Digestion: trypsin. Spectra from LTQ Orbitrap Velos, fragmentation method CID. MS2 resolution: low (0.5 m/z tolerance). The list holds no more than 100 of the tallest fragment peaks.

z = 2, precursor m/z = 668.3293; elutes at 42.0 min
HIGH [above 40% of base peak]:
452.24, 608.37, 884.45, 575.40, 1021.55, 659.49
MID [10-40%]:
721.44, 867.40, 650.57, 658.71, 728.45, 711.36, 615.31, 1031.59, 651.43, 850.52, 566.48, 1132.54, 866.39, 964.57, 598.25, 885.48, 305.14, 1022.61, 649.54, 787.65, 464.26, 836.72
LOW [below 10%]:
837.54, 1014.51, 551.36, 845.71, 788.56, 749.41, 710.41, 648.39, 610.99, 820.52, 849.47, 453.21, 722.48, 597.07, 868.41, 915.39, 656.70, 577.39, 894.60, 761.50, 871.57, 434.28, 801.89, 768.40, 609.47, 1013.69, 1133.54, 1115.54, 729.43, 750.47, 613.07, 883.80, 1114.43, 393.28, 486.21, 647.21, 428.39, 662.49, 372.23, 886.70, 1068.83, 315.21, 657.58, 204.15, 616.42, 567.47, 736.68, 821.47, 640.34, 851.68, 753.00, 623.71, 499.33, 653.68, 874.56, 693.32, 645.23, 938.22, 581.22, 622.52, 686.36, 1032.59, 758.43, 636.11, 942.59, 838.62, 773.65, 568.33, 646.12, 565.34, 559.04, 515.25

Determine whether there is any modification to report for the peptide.
Modifications to report: none.

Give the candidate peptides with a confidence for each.
DAQGNEIGVFTGK
Estimated confidence: 0.99
Not ruled out: none found

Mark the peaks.
204.15 -> y2 | 305.14 -> y3 | 315.21 -> b3 | 372.23 -> b4 | 434.28 -> y4-H2O | 452.24 -> y4 | 453.21 -> y4 isotope | 486.21 -> b5 | 551.36 -> y5 | 566.48 -> y11-H2O 2+ | 575.40 -> y11 2+ | 598.25 -> b6-NH3 | 608.37 -> y6 | 609.47 -> y6 isotope | 615.31 -> b6 | 616.42 -> b6 isotope | 659.49 -> parent-H2O 2+ | 710.41 -> b7-H2O | 711.36 -> b7-NH3 | 721.44 -> y7 | 722.48 -> y7 isotope | 728.45 -> b7 | 729.43 -> b7 isotope | 768.40 -> b8-NH3 | 850.52 -> y8 | 851.68 -> y8 isotope | 866.39 -> b9-H2O | 867.40 -> b9-NH3 | 868.41 -> b9-NH3 isotope | 884.45 -> b9 | 885.48 -> b9 isotope | 964.57 -> y9 | 1014.51 -> b10-NH3 | 1021.55 -> y10 | 1022.61 -> y10 isotope | 1031.59 -> b10 | 1032.59 -> b10 isotope | 1115.54 -> b11-NH3 | 1132.54 -> b11 | 1133.54 -> b11 isotope